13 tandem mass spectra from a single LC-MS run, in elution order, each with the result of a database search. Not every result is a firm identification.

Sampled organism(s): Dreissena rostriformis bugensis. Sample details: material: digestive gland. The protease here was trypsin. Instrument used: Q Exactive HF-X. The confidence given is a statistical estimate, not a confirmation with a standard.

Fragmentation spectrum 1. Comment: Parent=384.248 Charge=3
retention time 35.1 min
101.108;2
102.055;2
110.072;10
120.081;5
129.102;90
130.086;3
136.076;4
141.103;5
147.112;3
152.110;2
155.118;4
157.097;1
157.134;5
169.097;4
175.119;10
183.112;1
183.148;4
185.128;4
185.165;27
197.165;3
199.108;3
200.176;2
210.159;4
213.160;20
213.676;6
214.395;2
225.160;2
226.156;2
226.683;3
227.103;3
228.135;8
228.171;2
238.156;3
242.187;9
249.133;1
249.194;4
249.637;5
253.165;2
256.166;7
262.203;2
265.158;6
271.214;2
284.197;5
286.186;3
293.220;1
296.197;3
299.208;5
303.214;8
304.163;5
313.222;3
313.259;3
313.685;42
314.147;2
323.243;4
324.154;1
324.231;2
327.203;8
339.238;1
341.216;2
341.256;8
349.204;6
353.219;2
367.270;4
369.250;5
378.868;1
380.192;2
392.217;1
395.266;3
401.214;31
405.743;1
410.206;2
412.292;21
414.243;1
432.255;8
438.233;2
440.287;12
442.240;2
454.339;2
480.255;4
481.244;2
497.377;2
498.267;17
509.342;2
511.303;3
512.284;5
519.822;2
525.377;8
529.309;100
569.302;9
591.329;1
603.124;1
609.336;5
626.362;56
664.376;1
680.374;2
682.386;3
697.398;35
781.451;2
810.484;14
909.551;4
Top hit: unknown

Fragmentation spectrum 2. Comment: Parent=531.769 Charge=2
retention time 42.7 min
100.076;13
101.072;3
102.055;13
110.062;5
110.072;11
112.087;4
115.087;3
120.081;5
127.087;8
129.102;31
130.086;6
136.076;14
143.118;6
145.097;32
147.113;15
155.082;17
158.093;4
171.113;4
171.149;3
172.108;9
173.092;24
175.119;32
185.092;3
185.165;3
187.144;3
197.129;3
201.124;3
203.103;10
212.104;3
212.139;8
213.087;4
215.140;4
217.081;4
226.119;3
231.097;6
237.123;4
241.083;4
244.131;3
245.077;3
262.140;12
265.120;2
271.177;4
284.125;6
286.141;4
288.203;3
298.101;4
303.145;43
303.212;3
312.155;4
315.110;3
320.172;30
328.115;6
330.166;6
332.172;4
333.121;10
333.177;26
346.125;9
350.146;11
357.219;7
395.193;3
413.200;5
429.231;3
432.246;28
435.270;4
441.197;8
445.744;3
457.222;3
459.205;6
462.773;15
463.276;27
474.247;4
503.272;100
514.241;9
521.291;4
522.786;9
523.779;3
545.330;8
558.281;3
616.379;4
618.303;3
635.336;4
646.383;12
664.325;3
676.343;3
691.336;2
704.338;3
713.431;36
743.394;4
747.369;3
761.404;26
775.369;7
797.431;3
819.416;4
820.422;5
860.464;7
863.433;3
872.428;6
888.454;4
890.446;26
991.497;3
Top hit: no confident match

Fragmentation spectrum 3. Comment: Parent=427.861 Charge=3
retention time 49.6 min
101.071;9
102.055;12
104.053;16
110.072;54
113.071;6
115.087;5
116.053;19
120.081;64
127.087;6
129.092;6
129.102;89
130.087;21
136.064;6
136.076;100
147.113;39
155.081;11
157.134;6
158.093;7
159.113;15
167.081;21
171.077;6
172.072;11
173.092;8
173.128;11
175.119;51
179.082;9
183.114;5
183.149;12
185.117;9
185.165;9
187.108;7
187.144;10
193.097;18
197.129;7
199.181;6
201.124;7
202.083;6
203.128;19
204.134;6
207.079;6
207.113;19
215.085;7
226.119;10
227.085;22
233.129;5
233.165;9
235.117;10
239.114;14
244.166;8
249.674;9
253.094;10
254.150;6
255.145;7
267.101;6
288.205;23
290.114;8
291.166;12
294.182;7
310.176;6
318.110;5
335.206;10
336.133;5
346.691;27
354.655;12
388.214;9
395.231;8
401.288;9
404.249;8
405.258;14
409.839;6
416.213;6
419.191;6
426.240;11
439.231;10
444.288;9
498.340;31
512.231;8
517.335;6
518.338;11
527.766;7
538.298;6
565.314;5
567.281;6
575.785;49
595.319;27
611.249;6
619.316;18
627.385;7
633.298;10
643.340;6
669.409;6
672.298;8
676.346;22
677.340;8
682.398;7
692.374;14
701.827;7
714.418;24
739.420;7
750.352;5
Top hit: unassigned

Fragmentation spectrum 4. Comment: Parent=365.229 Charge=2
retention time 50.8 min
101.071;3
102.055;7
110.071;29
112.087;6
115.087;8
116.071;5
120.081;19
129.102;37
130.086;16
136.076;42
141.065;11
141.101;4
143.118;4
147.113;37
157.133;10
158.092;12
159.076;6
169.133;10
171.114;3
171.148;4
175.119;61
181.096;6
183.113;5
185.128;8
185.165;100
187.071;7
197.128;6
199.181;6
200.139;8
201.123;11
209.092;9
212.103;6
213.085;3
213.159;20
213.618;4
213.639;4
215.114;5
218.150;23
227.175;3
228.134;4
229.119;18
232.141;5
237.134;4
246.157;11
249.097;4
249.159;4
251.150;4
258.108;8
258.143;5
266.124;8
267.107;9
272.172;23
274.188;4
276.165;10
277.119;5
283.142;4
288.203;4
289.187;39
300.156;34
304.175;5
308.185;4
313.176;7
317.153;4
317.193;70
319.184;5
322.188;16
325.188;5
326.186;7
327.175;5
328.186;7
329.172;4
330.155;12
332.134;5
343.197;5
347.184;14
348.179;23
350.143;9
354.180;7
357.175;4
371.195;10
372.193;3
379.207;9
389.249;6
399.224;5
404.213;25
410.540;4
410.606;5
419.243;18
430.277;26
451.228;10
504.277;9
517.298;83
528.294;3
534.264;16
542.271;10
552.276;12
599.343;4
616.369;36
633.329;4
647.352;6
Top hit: unidentified

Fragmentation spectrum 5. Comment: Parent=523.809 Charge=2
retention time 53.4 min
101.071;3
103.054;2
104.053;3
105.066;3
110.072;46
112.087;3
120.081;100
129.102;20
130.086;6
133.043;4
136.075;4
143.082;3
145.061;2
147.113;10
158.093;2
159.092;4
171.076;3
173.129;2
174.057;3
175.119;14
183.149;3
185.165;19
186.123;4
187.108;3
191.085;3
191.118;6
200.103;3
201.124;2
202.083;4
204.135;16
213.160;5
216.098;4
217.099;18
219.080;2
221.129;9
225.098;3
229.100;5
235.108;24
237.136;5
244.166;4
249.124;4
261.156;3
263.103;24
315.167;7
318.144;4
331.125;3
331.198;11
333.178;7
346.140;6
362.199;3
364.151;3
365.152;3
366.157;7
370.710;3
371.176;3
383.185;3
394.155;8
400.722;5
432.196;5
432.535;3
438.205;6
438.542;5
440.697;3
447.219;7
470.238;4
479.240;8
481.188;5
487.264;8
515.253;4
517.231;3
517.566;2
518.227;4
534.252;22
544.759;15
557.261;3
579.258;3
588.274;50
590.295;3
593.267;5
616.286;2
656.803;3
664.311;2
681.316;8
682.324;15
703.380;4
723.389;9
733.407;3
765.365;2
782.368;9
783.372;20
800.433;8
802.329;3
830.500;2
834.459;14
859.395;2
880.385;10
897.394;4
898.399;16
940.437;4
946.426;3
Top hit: VITSEGTVIK
Probability: 30%
Next best: VIKRMGTNK, probability 5%
Different peptides fit this precursor.
Peaks accounted for, assuming the first: 147.113 (y1), 733.407 (y7), 834.459 (y8), 213.160 (b2), 129.102 (y1-H2O), 130.086 (y1-NH3), 185.165 (a2)

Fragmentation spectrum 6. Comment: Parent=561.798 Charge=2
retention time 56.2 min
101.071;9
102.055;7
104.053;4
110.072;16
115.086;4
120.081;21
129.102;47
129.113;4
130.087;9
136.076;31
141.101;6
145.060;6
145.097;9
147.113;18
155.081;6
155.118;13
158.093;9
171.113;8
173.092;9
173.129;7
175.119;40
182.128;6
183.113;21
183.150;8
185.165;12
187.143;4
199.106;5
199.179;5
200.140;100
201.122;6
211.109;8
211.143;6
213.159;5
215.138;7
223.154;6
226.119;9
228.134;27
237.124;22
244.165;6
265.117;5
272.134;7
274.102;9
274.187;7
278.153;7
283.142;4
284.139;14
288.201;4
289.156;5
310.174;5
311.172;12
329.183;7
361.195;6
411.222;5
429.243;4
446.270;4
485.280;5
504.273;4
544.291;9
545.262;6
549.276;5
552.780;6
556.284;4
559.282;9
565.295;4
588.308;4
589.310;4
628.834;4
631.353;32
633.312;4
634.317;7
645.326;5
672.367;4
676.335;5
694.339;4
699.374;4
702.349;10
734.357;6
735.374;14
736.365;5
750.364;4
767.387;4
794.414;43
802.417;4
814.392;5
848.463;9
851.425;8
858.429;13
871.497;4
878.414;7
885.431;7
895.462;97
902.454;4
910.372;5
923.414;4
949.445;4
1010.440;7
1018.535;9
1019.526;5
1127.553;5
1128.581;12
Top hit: NITYGQTGIR
Probability: 95%
Chemical formula: C48H79N15O16; Monoisotopic mass: 1121.5829 Da; Intensity explained: 40%; Source protein: pantothenate kinase (DPMN_092375, A0A9D4L1V8); Protein positions: 64-73
Peaks accounted for: 175.119 (y1), 288.201 (y2), 446.270 (y4), 631.353 (y6), 794.414 (y7), 895.462 (y8), 228.134 (b2), 329.183 (b3), 158.093 (y1-NH3), 429.243 (y4-NH3), 211.109 (b2-NH3), 311.172 (b3-H2O), 200.140 (a2), 101.071 (imm Q), 129.113 (imm R), 136.076 (imm Y)

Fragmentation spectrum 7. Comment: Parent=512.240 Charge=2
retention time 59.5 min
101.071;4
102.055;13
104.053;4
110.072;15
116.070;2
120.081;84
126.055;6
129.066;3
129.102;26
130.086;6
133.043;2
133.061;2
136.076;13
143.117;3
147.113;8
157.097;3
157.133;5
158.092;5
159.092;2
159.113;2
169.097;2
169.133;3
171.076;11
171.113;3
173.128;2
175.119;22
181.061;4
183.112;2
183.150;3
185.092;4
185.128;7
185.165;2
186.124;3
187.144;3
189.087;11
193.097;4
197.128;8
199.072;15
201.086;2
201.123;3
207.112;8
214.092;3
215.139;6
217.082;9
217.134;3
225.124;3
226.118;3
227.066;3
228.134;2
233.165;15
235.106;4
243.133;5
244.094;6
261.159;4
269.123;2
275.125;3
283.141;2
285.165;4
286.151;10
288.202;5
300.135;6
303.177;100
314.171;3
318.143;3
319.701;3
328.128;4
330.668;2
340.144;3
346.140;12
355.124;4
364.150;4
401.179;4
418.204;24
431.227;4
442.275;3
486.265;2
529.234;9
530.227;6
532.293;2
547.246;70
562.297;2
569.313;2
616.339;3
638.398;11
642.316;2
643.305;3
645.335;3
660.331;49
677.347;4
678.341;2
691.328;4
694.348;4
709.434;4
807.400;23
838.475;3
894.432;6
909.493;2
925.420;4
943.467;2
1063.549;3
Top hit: TDFGDNLNK
Probability: 25%
Peaks accounted for: 147.113 (y1), 261.159 (y2), 660.331 (y6), 330.668 (y6 2+), 807.400 (y7), 217.082 (b2), 364.150 (b3), 129.102 (y1-H2O), 130.086 (y1-NH3), 642.316 (y6-H2O), 643.305 (y6-NH3), 199.072 (b2-H2O), 346.140 (b3-H2O), 189.087 (a2), 120.081 (imm F)

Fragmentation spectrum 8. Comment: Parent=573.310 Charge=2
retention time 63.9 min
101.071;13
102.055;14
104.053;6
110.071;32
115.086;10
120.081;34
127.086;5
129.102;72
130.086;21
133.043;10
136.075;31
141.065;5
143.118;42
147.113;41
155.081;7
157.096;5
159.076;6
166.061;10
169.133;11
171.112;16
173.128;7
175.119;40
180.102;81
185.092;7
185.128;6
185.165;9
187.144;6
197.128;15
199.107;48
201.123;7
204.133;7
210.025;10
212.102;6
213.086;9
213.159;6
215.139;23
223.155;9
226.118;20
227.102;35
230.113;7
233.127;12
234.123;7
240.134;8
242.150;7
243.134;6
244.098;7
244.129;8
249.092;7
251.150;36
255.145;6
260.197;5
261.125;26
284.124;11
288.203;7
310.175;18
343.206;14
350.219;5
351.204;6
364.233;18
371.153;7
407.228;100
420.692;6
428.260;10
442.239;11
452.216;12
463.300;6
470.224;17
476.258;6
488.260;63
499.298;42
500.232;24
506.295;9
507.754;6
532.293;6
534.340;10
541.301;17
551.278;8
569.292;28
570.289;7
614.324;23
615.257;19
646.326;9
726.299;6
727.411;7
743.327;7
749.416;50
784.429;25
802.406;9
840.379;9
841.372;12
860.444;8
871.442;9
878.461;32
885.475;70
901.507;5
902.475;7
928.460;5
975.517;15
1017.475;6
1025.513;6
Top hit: AVPEGSVVPYK
Probability: 95%
Chemical formula: C53H84N12O16; Monoisotopic mass: 1144.6128 Da; Intensity explained: 37%; Source protein: Nicotinamide phosphoribosyltransferase (DPMN_130006, A0A9D4H6T9); Protein positions: 117-127
Peaks accounted for: 147.113 (y1), 310.175 (y2), 407.228 (y3), 506.295 (y4), 749.416 (y7), 878.461 (y8), 975.517 (y9), 488.260 (y9 2+), 171.112 (b2), 129.102 (y1-H2O), 130.086 (y1-NH3), 860.444 (y8-H2O), 143.118 (a2), 226.118 (internal GSV-H2O), 244.129 (internal GSV), 284.124 (internal PEG), 371.153 (internal PEGS), 470.224 (internal PEGSV), 569.292 (internal PEGSVV), 102.055 (imm E), 136.075 (imm Y)

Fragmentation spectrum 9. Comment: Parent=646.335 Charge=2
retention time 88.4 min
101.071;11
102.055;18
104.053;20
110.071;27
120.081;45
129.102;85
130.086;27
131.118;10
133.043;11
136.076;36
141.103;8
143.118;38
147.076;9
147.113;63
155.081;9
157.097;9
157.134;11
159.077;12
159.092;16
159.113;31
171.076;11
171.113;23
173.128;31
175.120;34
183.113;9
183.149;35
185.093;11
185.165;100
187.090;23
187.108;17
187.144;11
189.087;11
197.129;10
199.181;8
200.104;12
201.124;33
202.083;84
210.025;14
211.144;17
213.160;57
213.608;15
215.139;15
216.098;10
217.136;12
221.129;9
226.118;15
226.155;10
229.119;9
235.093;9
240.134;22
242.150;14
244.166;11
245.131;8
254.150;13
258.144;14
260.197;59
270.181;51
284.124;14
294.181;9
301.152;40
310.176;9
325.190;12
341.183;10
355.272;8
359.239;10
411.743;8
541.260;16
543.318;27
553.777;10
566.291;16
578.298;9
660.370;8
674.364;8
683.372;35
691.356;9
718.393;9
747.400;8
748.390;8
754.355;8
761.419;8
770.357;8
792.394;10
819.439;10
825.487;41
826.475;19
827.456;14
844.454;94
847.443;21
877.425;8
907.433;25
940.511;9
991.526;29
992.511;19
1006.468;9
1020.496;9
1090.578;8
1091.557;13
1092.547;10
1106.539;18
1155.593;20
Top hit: SNVFPSSVDLAR
Probability: 95%
Chemical formula: C56H90N16O19; Monoisotopic mass: 1290.6568 Da; Intensity explained: 18%
Peaks accounted for: 175.120 (y1), 359.239 (y3), 660.370 (y6), 747.400 (y7), 844.454 (y8), 991.526 (y9), 202.083 (b2), 301.152 (b3), 284.124 (b3-NH3), 120.081 (imm F)

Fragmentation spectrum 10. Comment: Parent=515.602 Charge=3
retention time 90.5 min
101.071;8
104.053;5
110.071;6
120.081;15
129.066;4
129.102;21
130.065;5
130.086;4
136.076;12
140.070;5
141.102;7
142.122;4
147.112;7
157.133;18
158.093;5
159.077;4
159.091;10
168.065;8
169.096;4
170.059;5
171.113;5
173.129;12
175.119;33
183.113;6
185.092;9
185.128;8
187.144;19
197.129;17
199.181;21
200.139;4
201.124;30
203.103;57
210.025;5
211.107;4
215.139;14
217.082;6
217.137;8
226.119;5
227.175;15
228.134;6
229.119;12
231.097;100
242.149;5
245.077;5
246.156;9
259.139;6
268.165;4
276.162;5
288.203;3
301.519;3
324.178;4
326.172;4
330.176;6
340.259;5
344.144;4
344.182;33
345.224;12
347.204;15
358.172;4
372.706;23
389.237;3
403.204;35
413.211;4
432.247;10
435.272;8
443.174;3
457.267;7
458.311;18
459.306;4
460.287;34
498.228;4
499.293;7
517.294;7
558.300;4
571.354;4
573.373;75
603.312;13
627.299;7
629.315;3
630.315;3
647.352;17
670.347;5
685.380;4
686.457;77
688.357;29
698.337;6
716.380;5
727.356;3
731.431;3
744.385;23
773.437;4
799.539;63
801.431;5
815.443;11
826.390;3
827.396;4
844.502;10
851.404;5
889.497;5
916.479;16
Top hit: NKDGTIDIDDLVAR
Probability: 90%
Chemical formula: C64H109N19O25; Monoisotopic mass: 1543.7842 Da; Intensity explained: 12%; Source protein: EF-hand domain-containing protein (DPMN_154552, A0A9D4FNP6); Protein positions: 27-40
Peaks accounted for: 175.119 (y1), 246.156 (y2), 345.224 (y3), 458.311 (y4), 688.357 (y6), 801.431 (y7), 916.479 (y8), 358.172 (b3), 629.315 (b6), 158.093 (y1-NH3), 670.347 (y6-H2O), 226.119 (b2-NH3), 498.228 (b5-H2O), 330.176 (a3)
Probably co-isolated: TEIIILATR (2+), giving 231.097 (b2), 344.182 (b3), 347.204 (y3), 457.267 (b4), 460.287 (y4), 573.373 (y5), 686.457 (y6), 799.539 (y7)

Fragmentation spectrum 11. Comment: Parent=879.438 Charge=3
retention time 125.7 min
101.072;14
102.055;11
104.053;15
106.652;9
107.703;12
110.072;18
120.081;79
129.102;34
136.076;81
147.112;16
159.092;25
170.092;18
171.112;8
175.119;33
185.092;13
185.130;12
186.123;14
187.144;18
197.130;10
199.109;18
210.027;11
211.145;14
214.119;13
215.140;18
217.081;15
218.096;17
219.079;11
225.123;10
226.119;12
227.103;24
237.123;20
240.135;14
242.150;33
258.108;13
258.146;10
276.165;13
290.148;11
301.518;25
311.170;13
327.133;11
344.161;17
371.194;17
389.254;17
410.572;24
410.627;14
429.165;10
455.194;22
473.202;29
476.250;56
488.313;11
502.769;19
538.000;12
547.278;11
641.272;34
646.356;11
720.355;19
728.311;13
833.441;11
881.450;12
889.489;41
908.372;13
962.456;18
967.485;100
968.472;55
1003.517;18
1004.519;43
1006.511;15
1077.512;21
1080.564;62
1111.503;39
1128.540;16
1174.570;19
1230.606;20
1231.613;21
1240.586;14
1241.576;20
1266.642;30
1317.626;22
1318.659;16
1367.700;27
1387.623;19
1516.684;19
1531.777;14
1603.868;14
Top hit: no confident match

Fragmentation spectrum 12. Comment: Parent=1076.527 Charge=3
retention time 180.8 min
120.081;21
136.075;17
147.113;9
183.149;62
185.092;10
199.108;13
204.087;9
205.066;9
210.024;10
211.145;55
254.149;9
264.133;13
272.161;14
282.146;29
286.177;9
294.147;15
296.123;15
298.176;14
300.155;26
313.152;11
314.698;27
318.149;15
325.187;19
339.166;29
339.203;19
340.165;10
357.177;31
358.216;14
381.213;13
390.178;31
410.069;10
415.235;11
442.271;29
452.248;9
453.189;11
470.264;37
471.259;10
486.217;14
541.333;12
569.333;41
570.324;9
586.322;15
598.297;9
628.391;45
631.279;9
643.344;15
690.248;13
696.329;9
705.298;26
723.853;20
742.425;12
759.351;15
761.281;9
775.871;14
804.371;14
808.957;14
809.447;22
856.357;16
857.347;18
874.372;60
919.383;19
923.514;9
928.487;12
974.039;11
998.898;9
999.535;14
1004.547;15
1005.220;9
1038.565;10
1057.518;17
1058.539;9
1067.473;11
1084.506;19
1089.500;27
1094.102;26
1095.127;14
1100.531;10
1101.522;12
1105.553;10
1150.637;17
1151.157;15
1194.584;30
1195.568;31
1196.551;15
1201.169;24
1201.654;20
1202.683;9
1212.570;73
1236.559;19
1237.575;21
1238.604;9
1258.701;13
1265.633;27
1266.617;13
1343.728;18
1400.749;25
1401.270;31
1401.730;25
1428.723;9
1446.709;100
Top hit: unknown

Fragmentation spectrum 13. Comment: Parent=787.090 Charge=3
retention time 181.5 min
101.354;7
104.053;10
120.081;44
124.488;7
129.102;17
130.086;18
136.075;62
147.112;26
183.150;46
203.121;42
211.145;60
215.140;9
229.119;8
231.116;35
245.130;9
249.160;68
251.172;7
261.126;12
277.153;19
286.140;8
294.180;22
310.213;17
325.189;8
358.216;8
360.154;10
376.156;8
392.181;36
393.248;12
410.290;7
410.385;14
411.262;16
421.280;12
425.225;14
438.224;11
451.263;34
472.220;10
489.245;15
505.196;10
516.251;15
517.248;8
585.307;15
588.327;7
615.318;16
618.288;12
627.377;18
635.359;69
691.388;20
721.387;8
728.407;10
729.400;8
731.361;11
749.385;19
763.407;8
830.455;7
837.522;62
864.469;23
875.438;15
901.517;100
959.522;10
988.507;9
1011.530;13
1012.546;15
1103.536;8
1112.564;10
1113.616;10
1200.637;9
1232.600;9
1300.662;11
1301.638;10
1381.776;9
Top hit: unassigned